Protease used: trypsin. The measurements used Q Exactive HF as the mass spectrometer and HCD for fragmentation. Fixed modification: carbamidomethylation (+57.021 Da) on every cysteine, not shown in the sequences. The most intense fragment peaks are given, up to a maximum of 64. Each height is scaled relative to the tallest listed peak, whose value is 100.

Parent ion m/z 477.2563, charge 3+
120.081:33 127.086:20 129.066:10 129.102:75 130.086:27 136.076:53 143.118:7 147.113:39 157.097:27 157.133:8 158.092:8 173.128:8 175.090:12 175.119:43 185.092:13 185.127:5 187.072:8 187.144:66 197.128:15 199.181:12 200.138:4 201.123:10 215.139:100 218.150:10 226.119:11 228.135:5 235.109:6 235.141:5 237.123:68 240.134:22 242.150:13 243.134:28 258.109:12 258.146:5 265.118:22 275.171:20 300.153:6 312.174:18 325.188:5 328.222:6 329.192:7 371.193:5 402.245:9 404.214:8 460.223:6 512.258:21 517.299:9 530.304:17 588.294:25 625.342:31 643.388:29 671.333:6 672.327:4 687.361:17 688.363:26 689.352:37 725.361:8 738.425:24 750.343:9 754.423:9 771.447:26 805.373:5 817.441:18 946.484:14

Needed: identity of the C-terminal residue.
Lysine, K.

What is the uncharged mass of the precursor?
The neutral mass is 1428.747 Da, from (m/z − 1.00728) × 3.

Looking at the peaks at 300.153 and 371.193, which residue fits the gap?
That is a gap of 71.040, so it matches alanine (A) (residue mass 71.037).

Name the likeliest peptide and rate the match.
  LEGALEKGDIEGAK, very high

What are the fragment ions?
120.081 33 unknown
127.086 20 unknown
129.066 10 unknown
129.102 75 y1-H2O
130.086 27 y1-NH3
136.076 53 unknown
143.118 7 unknown
147.113 39 y1
157.097 27 unknown
157.133 8 unknown
158.092 8 unknown
173.128 8 unknown
175.090 12 unknown
175.119 43 unknown
185.092 13 unknown
185.127 5 unknown
187.072 8 unknown
187.144 66 unknown
197.128 15 unknown
199.181 12 unknown
200.138 4 y2-H2O
201.123 10 y2-NH3
215.139 100 a2
218.150 10 y2
226.119 11 unknown
228.135 5 unknown
235.109 6 unknown
235.141 5 unknown
237.123 68 unknown
240.134 22 unknown
242.150 13 internal-GAL
243.134 28 b2
258.109 12 internal-EGA
258.146 5 y3-NH3
265.118 22 unknown
275.171 20 y3
300.153 6 b3
312.174 18 unknown
325.188 5 unknown
328.222 6 unknown
329.192 7 unknown
371.193 5 b4
402.245 9 unknown
404.214 8 y4
460.223 6 unknown
512.258 21 unknown
517.299 9 y5
530.304 17 unknown
588.294 25 unknown
625.342 31 unknown
643.388 29 unknown
671.333 6 y7-H2O
672.327 4 y7-NH3
687.361 17 unknown
688.363 26 unknown
689.352 37 y7
725.361 8 unknown
738.425 24 unknown
750.343 9 unknown
754.423 9 unknown
771.447 26 unknown
805.373 5 unknown
817.441 18 y8
946.484 14 y9